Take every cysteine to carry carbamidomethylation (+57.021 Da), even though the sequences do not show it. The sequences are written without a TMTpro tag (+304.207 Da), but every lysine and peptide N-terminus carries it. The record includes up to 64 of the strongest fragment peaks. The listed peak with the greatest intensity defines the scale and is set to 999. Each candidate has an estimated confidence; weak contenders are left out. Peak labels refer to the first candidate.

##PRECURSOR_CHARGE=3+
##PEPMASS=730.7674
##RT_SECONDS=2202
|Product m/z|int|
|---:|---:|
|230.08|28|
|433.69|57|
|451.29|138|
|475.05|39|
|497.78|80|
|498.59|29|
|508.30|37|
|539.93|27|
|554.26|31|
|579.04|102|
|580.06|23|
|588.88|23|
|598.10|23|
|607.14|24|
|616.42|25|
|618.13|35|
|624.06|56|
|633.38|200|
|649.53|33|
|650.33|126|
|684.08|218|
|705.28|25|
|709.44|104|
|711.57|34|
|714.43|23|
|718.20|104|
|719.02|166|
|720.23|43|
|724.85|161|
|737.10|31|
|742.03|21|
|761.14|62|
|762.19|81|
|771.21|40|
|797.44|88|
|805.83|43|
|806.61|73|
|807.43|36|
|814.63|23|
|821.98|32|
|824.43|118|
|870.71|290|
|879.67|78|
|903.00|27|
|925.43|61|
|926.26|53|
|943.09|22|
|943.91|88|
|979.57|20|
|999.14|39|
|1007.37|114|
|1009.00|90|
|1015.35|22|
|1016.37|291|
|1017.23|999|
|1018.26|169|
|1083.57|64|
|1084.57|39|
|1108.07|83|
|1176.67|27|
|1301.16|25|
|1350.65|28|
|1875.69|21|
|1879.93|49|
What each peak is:
y1 451.29
y3 650.33
y5 824.43
y6 925.43
y8 1083.57
y11++ 879.67
b3++ 497.78
b4++ 554.26
b7++ 684.08
b9++ 771.21
b10++ 806.61
y7-NH3 979.57
b5-H2O 1176.67
b9-H2O++ 762.19
b10-H2O++ 797.44
b6++ or y3-NH3 633.38
b11++ or y11-H2O++ 870.71
precursor-H2O+++ 724.85
y8 isotope 1084.57
What it could be:
1) QKELSATSSAQK - 0.99
Elemental formula: C76[13C]21H167N19[15N]6O30
Intensity explained: 36%
Backbone bonds with an ion: 8 of 11
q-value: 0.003
Protein: Titin (TTN, Q8WZ42)
Taxon: Homo sapiens
Stretches of unproven order: K2-E3, S5-A6

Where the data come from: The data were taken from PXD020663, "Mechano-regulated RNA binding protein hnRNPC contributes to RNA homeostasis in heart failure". Taxonomy: Homo sapiens. Protein digestion was performed with trypsin. Tandem mass spectra were obtained on Orbitrap Fusion Lumos by means of CID fragmentation. MS2 resolution: low (0.5 m/z tolerance).